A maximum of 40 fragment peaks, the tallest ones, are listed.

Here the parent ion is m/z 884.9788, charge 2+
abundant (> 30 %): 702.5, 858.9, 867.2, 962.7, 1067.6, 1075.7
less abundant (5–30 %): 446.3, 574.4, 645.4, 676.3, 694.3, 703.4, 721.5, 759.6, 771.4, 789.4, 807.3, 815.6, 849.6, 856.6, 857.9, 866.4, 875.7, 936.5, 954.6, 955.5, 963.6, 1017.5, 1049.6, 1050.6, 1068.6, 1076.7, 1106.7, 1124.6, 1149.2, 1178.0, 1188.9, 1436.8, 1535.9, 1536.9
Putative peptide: [Carbamidomethyl]-SGYSEIIFLGAQIVSK 35%; else SGYSE[Carbamidomethyl]IIFLGAQIVSK 35%; else something else 30%
Localization is not certain.
Neutral mass: 1767.943 Da
Annotated peaks, assuming the first: {"y7": 702.5, "y9": 962.7, "b9": 1067.6, "y10": 1075.7, "y8": 815.6, "b8": 954.6, "b7": 807.3, "y7 13C": 703.4, "y10 13C": 1076.7, "y9 13C": 963.6, "y11": 1188.9, "y6": 645.4, "b6": 694.3, "b7-H2O": 789.4, "b9-H2O": 1049.6, "b14": 1535.9, "y5": 574.4, "b9 13C": 1068.6, "b8-H2O": 936.5, "b6-H2O": 676.3, "b14 13C": 1536.9, "b10": 1124.6, "b10-H2O": 1106.7, "b8 13C": 955.5, "b13": 1436.8, "y4": 446.3}

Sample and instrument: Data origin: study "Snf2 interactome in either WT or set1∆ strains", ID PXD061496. Sampled organism(s): Saccharomyces cerevisiae. The study asks whether the histone H3K4 methyltransferase complex SET1C/COMPASS interacts with and methylates the SWI/SNF remodeler subunit Snf2 in vivo. GFP-tagged Snf2 was affinity-purified with GFP nanobodies from wild-type and set1 deletion yeast strains (three biological replicates each, plus untagged controls), and co-purifying proteins and modifications were identified by LC-MS/MS. The peptides result from digestion with trypsin. Acquisition instrument: Orbitrap Fusion. The fragment scans are low resolution (about ±0.5 m/z).